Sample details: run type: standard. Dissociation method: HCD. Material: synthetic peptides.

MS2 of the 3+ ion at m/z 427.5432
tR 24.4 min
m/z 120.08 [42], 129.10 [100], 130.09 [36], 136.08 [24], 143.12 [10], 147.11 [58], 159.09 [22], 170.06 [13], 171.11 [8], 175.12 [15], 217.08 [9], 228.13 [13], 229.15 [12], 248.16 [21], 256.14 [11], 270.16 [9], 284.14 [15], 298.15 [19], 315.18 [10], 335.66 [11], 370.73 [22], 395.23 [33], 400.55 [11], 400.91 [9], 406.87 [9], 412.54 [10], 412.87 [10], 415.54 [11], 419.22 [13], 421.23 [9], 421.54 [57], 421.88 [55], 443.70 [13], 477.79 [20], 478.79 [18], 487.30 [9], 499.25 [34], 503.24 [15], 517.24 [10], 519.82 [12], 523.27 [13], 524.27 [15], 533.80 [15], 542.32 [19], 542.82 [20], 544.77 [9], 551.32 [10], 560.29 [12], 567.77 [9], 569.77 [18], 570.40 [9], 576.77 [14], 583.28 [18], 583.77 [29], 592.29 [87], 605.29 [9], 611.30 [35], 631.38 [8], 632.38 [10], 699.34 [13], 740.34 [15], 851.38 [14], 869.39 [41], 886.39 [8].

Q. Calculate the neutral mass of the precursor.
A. 1279.608 Da, calculated as (m/z − 1.00728) × 3.

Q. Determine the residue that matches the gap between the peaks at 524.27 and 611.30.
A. The peaks are 87.03 apart, matching serine (S) with residue mass 87.03.

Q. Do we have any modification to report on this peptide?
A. None.

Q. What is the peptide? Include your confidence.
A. PWKEESEFTK
Probability correct: 0.99
Lower-ranked matches: nothing close

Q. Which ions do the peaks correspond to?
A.
* 147.11 = y1
* 248.16 = y2
* 395.23 = y3
* 524.27 = y4
* 611.30 = y5
* 869.39 = y7
* 499.25 = y8^2
* 592.29 = y9^2
* 284.14 = b2
* 335.66 = b5^2
* 886.39 = b7
* 443.70 = b7^2
* 517.24 = b8^2
* 129.10 = y1-H2O
* 130.09 = y1-NH3
* 851.38 = y7-H2O
* 583.28 = y9-H2O^2
* 583.77 = y9-NH3^2
* 523.27 = b4-H2O
* 256.14 = a2
* 421.54 = parent-H2O^3
* 217.08 = ES internal
* 315.18 = WK internal
* 120.08 = immonium F
* 159.09 = immonium W

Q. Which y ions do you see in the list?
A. y1, y2, y3, y4, y5, y7, y8 and y9.